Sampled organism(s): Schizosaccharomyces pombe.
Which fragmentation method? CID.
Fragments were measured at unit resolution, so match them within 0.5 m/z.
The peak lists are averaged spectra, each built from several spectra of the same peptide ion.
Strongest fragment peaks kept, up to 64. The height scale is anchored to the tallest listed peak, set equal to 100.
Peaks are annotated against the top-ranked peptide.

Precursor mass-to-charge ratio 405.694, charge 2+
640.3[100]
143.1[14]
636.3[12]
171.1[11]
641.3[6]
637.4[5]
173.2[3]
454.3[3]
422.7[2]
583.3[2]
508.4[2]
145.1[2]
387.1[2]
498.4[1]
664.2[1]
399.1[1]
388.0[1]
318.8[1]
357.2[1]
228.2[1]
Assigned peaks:
ion	m/z
y3 +C(+57.02)FK	454.3
y4 +E	583.3
y5 +G	640.3
b2 +GI	171.1
b3 +G	228.2
b4 +E	357.2
a2	143.1
a6	636.3
y5 M+1	641.3
Best candidate: GIGEC(+57.02)FK 99%
Monoisotopic mass: 809.3742 Da
Share of listed intensity explained: 87%
Bonds covered: 3 of 6